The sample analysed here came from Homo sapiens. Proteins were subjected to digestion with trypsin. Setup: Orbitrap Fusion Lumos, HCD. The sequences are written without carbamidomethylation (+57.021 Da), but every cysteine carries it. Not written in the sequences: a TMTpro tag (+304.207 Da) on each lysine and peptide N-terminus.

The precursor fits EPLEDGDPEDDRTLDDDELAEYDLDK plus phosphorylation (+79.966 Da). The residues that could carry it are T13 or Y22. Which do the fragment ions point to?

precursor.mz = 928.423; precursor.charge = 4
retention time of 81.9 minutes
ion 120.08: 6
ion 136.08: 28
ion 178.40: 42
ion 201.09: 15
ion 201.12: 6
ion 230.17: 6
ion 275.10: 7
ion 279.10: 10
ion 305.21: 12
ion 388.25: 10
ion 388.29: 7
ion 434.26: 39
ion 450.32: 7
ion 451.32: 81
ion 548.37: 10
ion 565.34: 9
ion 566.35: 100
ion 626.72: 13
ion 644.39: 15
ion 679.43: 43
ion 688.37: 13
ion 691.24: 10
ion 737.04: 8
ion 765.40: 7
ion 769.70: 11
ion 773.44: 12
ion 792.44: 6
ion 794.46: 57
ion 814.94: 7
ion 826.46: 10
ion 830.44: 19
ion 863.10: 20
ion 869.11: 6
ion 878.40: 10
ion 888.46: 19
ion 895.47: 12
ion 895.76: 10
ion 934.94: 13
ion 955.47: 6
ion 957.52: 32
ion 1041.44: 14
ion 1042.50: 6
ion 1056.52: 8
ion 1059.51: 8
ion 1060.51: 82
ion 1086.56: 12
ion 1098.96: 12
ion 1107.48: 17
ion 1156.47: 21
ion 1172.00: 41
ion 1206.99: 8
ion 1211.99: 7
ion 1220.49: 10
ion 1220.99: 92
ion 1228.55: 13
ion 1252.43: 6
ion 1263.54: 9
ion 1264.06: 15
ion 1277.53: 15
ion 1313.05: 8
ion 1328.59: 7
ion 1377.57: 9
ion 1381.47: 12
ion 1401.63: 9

A fit to y5 at 957.52, b17++ at 1156.47 and b18++ at 1220.99 is obtained with T13 and not with Y22. The answer is T13, corresponding to EPLEDGDPEDDRT[+79.9663]LDDDELAEYDLDK.

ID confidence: high
Annotated peaks:
| m/z | ion |
|---|---|
| 451.32 | y1 +K |
| 566.35 | y2 +D |
| 679.43 | y3 +L |
| 794.46 | y4 +D |
| 957.52 | y5 +Y |
| 1086.56 | y6 +E |
| 434.26 | b1 +E |
| 644.39 | b3 +PL |
| 773.44 | b4 +E |
| 888.46 | b5 +D |
| 1060.51 | b7 +GD |
| 1401.63 | b10 +PED |
| 1041.44 | b15++ |
| 1098.96 | b16++ +D |
| 1156.47 | b17++ +D |
| 1220.99 | b18++ +E |
| 1277.53 | b19++ +L |
| 1313.05 | b20++ +A |
| 1377.57 | b21++ +E |
| 1042.50 | b7-H2O |
| 878.40 | b13-H3PO4++ |
| 934.94 | b14-H3PO4++ |
| 1107.48 | b17-H3PO4++ |
| 1172.00 | b18-H3PO4++ |
| 1211.99 | b18-H2O++ |
| 1228.55 | b19-H3PO4++ |
| 1264.06 | b20-H3PO4++ |
| 1328.59 | b21-H3PO4++ |
| 201.09 | internal-AE |
| 279.10 | internal-YD |
| 136.08 | Y immonium |
| 305.21 | cleaved tag |